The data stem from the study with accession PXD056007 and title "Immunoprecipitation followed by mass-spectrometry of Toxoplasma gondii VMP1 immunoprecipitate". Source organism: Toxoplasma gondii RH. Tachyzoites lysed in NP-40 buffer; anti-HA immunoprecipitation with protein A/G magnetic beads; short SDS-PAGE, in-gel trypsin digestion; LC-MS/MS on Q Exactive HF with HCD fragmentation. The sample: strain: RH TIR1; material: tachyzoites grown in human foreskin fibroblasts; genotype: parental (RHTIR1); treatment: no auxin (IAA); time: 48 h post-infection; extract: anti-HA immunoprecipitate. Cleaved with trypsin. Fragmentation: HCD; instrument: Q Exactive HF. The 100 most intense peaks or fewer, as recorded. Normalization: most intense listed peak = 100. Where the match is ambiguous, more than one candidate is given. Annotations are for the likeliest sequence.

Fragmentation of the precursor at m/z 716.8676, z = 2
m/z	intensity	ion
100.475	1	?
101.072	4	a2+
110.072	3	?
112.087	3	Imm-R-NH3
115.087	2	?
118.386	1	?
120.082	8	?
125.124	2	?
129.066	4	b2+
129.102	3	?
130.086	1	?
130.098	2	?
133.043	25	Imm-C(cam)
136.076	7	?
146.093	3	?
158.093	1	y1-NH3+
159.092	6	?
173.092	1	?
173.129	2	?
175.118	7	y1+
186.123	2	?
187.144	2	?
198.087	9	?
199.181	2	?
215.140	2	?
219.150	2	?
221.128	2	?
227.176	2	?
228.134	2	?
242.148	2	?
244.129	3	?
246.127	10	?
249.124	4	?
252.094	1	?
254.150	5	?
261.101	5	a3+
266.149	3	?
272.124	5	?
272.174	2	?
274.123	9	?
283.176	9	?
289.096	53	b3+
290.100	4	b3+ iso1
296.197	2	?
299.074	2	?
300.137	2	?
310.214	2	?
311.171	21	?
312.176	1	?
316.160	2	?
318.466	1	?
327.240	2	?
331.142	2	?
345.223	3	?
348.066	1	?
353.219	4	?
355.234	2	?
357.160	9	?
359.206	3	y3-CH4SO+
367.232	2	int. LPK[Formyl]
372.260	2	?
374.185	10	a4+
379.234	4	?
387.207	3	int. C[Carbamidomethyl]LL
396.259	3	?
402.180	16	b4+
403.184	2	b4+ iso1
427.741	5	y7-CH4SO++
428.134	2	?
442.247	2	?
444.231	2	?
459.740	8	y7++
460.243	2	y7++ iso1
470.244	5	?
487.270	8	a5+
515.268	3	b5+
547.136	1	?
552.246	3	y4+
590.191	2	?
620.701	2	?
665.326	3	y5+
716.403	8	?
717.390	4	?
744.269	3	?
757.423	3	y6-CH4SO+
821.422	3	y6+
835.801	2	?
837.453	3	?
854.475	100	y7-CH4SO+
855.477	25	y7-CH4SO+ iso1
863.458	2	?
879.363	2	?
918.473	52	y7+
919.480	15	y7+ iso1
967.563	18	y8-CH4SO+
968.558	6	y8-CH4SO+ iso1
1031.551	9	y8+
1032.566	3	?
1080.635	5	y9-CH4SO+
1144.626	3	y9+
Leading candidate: GAC[Carbamidomethyl]LLPK[Formyl]IETM[Oxidation]R [90%]
Modifications: carbamidomethylation on C3, formylation on K7 and oxidation on M11
Elemental formula: C60H105N17O19S2
Error: -0.5 ppm
Intensity explained: 64%
Bonds covered: 8 of 11
Measured neutral mass: 1431.721 Da